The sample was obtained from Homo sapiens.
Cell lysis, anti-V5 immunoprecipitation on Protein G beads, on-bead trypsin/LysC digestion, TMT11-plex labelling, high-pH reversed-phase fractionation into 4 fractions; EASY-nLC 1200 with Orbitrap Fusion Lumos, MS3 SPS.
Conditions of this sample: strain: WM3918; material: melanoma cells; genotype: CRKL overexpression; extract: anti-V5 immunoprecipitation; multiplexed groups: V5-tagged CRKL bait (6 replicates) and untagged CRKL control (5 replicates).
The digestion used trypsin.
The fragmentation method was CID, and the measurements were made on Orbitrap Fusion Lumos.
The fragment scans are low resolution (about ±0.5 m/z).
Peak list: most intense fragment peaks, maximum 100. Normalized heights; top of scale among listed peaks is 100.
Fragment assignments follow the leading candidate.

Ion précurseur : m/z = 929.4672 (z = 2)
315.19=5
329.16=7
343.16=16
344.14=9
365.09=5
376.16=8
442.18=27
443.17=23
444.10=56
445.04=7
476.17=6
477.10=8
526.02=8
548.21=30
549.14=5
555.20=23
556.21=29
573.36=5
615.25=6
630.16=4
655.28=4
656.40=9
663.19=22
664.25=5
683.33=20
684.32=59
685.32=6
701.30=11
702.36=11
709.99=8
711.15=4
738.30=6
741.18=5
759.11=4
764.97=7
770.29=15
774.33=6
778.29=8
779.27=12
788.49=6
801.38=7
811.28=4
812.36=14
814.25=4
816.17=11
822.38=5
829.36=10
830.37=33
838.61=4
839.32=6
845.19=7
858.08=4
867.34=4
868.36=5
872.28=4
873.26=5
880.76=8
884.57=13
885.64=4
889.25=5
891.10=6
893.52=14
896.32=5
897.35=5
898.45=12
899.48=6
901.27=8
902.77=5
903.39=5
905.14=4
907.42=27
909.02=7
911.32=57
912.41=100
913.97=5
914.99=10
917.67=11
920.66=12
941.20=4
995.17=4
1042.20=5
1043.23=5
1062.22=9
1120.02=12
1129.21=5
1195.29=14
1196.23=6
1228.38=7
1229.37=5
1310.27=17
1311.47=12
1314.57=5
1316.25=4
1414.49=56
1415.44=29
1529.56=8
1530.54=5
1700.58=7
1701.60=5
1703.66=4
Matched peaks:
329.16,b_1
376.16,y_1
444.10,b_2
445.04,b_2 M+1
477.10,y_2
548.21,y_3
549.14,y_3 M+1
630.16,b_4
663.19,y_4
664.25,y_4 M+1
778.29,y_5
816.17,b_5
1195.29,b_8
1196.23,b_8 M+1
1228.38,y_8
1229.37,y_8 M+1
1310.27,b_9
1414.49,y_10
1415.44,y_10 M+1
1529.56,y_11
1530.54,y_11 M+1
Top candidate: (tmt)-VDGEWTYDDATK(tmt) (confidence 99%)
Chemical formula: C77[13C]8H126N16[15N]2O28; Monoisotopic mass: 1856.9198 Da; Precursor error: +0.0 ppm; Matched intensity: 27%; Cleavages seen: 9 of 11; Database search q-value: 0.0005; From protein: Immunoglobulin G-binding protein G (spg, P06654); Protein positions: 265-276; Taxon: Streptococcus sp.; Neutral mass: 1856.920 Da; Cleavage: one end was not made by the enzyme; Stretches of unproven order: G3-E4, T6-Y7